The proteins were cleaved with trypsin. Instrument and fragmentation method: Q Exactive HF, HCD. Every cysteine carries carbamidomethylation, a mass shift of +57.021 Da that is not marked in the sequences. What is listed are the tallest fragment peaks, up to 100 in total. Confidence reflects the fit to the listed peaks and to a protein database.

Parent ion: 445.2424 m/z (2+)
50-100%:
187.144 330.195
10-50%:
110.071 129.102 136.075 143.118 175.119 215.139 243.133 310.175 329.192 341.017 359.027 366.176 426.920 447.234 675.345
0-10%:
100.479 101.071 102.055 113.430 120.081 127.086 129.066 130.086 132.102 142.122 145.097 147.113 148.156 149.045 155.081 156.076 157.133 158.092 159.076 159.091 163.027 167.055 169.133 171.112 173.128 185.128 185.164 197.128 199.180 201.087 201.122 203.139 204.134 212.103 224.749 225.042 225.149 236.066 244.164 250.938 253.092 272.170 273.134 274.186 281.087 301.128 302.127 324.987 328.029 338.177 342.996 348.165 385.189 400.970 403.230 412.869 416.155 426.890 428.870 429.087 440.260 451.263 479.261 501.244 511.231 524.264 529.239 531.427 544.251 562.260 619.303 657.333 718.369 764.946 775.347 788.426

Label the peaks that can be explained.
- a2, 187.144
- y5, 675.345
- b2, 215.139
- internal LDH, 366.176
- imm H, 110.071
- y3, 447.234
- y1-18, 129.102
- imm Y, 136.075
- y2, 310.175
- internal LDHY, 529.239
- y4, 562.260
- y1, 147.113
- y1-17, 130.086
- y6, 788.426
- y5-18, 657.333
- b2-18, 197.128
- y5^2+, 338.177
- internal DHY, 416.155
- y4-18, 544.251
- internal LLDH, 479.261

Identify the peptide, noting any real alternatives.
TLLDHYK
Confidence: 0.99

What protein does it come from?
Serine--glyoxylate aminotransferase (AGT1, Q56YA5, Arabidopsis thaliana), residues 161 to 167; the same sequence is also encoded elsewhere (other genes: 1).